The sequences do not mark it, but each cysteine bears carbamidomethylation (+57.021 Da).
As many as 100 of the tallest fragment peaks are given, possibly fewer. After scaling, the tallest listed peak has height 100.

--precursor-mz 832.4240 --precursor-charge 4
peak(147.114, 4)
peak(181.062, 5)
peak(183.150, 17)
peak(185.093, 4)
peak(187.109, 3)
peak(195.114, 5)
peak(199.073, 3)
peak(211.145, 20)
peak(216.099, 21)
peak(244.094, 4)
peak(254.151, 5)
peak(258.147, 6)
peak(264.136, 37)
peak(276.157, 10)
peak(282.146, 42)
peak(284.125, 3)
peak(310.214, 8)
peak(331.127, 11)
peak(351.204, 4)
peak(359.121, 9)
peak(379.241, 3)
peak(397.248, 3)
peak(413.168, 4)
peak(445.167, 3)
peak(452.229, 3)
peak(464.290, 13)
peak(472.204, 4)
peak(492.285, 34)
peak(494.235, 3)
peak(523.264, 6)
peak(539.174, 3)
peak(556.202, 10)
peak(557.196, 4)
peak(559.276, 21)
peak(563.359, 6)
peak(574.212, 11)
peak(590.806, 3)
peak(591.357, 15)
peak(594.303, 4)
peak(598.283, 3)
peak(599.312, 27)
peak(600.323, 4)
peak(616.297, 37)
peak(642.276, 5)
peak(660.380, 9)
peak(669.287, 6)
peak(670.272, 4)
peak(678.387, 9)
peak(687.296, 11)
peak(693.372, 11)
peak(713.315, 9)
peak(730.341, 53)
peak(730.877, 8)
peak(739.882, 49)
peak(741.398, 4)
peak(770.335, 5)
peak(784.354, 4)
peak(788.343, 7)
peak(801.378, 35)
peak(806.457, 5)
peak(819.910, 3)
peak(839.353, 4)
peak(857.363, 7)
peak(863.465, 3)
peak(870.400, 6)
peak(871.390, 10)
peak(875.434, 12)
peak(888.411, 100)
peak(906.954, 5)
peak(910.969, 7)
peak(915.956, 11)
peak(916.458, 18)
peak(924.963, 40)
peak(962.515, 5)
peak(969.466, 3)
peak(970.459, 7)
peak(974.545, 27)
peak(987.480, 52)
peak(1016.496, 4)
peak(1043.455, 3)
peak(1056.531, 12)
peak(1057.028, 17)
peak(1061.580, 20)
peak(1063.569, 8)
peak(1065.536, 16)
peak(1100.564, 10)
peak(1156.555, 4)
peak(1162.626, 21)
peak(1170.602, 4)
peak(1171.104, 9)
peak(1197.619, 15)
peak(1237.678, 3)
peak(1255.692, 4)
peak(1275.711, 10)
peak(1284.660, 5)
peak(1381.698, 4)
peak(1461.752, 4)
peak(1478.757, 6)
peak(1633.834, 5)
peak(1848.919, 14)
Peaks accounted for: 147.11 [y1] | 276.16 [y2] | 559.28 [y5] | 616.30 [y6] | 730.34 [y7] | 801.38 [y8] | 888.41 [y9] | 987.48 [y10] | 1100.56 [y11] | 1197.62 [y12] | 599.31 [y12^2] | 1284.66 [y13] | 1381.70 [y14] | 1478.76 [y15] | 739.88 [y15^2] | 216.10 [b2] | 331.13 [b3] | 445.17 [b5] | 574.21 [b6] | 687.30 [b7] | 788.34 [b8] | 1156.56 [b12] | 875.43 [b18^2] | 1848.92 [b19] | 924.96 [b19^2] | 1065.54 [b22^2] | 1170.60 [b24^2] | 1461.75 [b31^2] | 258.15 [y2-H2O] | 598.28 [y6-H2O] | 713.32 [y7-NH3] | 784.35 [y8-NH3] | 870.40 [y9-H2O] | 871.39 [y9-NH3] | 969.47 [y10-H2O] | 970.46 [y10-NH3] | 730.88 [y15-H2O^2] | 199.07 [b2-NH3] | 556.20 [b6-H2O] | 669.29 [b7-H2O] | 670.27 [b7-NH3] | 770.34 [b8-H2O] | 857.36 [b9-H2O] | 915.96 [b19-H2O^2] | 916.46 [b19-NH3^2] | 1056.53 [b22-H2O^2] | 1057.03 [b22-NH3^2] | 183.15 [internal PL-CO] | 185.09 [internal SP] | 187.11 [internal VS] | 195.11 [internal PP] | 211.15 [internal PL] | 244.09 [internal QD] | 264.14 [internal PPS-H2O] | 282.15 [internal PPS] | 284.13 [internal PGE] | 310.21 [internal PLV] | 359.12 [internal DGGE] | 397.25 [internal SPLV] | 413.17 [internal PGEE] | 452.23 [internal SHQV] | 492.29 [internal PPSPL] | 591.36 [internal PPSPLV] | 1171.10 [b24^2 M+1]
Interpretation: SQDGGELTSPALGLASHQVPPSPLVSANGPGEEK, 0.99
Elemental formula: C142H228N40O52
Calculated monoisotopic mass: 3325.6426 Da
Error: +7.3 ppm
Intensity explained: 80%
Backbone bonds with an ion: 22 of 33
From protein: Homer protein homolog 3 (HOMER3, Q9NSC5)
Observed mass: 3325.667 Da
Stretches of unproven order: S1-Q2, S9-L12, G13-Q18, P30-G31

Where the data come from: Sample from Homo sapiens. The peptides result from digestion with trypsin. The peptide ions were fragmented by HCD.